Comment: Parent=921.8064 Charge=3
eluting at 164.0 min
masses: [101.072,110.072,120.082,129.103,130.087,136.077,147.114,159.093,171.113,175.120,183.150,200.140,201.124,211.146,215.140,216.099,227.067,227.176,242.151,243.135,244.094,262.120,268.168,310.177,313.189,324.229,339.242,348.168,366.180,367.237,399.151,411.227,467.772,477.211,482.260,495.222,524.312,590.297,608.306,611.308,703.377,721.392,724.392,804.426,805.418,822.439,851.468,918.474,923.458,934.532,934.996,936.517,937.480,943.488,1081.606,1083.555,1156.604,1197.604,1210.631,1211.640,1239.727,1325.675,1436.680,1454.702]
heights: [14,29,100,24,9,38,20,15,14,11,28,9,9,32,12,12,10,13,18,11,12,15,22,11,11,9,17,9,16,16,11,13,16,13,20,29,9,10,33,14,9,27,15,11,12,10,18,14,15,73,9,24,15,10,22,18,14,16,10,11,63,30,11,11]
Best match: EVHELLTNFNLQDEFPLLEATYK (0.99)
Modified residues: none
Calculated monoisotopic mass: 2762.3803 Da
Intensity explained: 72%
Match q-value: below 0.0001
From protein: Glycerol-3-phosphate dehydrogenase [NAD(+)] 2 (GPD2, Q59W33)
Precursor neutral mass: 2762.397 Da
Residues whose order the peaks leave open: E1-H3, N8-F9, L11-Q12, P16-L17
Explained peaks: {"Imm-F": 120.08, "y8": 934.53, "Imm-Y": 136.08, "b5": 608.31, "internal PL": 211.15, "y11": 1325.68, "b4": 495.22, "Imm-H": 110.07, "internal PL-CO": 183.15, "b6": 721.39, "y1-H2O": 129.10, "y9": 1081.61, "y1": 147.11, "y4": 482.26, "b9": 1083.56, "internal LQ": 242.15, "y8^2": 467.77, "b10": 1197.60, "b3": 366.18, "internal NF": 262.12, "y6": 724.39, "Imm-Q": 101.07, "b8-H2O": 918.47, "y5": 611.31, "b4-H2O": 477.21, "internal LL": 227.18, "y3": 411.23, "internal LT": 215.14, "internal TN": 216.10, "internal QD": 244.09, "internal EL": 243.14, "y2": 310.18, "y10+i": 1211.64, "b7-H2O": 804.43, "b7": 822.44, "y10": 1210.63, "b5-H2O": 590.30, "internal PLLEA": 524.31, "a2": 201.12, "b3-H2O": 348.17, "internal PLL": 324.23, "b6-H2O": 703.38, "y1-NH3": 130.09}

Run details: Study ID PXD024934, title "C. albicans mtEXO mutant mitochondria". The analysed material came from Candida albicans. The sample: material: isolated mitochondria; extract: FASP trypsin digest. Proteins were proteolysed with trypsin. Instrument: LTQ Orbitrap Elite (fragmentation by HCD).